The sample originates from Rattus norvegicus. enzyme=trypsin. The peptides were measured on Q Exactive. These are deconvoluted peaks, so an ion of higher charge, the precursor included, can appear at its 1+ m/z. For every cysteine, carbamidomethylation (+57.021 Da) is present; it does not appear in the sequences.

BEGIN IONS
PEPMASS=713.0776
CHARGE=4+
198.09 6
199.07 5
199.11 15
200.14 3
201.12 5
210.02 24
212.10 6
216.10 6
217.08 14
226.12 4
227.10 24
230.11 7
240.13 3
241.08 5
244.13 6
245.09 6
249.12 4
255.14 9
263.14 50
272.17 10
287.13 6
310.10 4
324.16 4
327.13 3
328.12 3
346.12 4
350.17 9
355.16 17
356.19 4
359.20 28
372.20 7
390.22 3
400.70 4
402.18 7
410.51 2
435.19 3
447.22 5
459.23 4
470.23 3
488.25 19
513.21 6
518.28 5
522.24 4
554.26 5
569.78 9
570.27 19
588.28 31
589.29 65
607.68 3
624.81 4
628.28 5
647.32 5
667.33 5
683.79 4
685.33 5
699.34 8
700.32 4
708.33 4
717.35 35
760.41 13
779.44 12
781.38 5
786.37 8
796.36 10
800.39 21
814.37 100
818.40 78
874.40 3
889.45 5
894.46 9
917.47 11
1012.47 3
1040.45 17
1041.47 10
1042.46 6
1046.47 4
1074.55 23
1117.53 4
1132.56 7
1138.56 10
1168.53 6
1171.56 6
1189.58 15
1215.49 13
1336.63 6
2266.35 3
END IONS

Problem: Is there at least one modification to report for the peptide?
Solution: The answer is no.

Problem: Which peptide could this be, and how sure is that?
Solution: KGWSEPEPEQSEEFGGGTVTQTESPR, confident

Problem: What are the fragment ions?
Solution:
198.09: int QS-H2O
199.07: int SE-H2O
199.11: int EP-CO
201.12: int TV
212.10: int TQ-H2O
216.10: int QS
217.08: int SE
227.10: int EP
230.11: int TQ
255.14: y2-NH3
272.17: y2
346.12: int SEE
350.17: y6-H2O++
355.16: int PEQ
359.20: y3
372.20: b3
400.70: y7-H2O++
459.23: b4
470.23: y4-H2O
488.25: y4
570.27: b5-H2O
588.28: b5
589.29: y5
628.28: b11++
667.33: b6-H2O
683.79: b12-H2O++
685.33: b6
699.34: y6-H2O
700.32: y6-NH3
717.35: y6
796.36: b7-H2O
800.39: y7-H2O
814.37: b7
818.40: y7
917.47: y8
1012.47: a9
1040.45: b9
1132.56: y11
1168.53: b10
1171.56: y12-H2O
1189.58: y12
1336.63: y13